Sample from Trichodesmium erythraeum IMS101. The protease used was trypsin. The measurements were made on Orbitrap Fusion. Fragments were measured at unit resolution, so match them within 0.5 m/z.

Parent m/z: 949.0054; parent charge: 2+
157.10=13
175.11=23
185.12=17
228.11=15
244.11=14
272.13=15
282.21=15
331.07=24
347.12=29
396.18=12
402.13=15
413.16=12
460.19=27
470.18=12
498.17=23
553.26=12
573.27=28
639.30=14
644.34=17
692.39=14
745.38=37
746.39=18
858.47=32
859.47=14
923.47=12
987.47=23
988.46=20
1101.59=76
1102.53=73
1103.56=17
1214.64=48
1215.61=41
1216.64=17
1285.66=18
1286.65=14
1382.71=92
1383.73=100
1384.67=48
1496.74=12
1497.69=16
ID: IASENPALNELTALIGDR
Assignment confidence: 99%
PTMs: none | Theoretical neutral mass: 1895.9953 Da | Explained intensity: 59% | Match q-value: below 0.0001 | Protein: Tetratricopeptide TPR_2 (Tery_3239, Q10ZH0) | Organism: Trichodesmium erythraeum | Precursor neutral mass: 1895.996 Da | Order taken from the database: I1-A2, G16-D17
Assigned peaks: 175.11 (y1), 347.12 (y3), 460.19 (y4), 573.27 (y5), 644.34 (y6), 745.38 (y7), 858.47 (y8), 987.47 (y9), 1101.59 (y10), 1214.64 (y11), 1285.66 (y12), 1382.71 (y13), 1496.74 (y14), 185.12 (b2), 272.13 (b3), 498.17 (b5-NH3), 244.11 (a3), 157.10 (a2 or y1-H2O), 746.39 (y7 M+1), 859.47 (y8 M+1), 1215.61 (y11 M+1), 1286.65 (y12 M+1)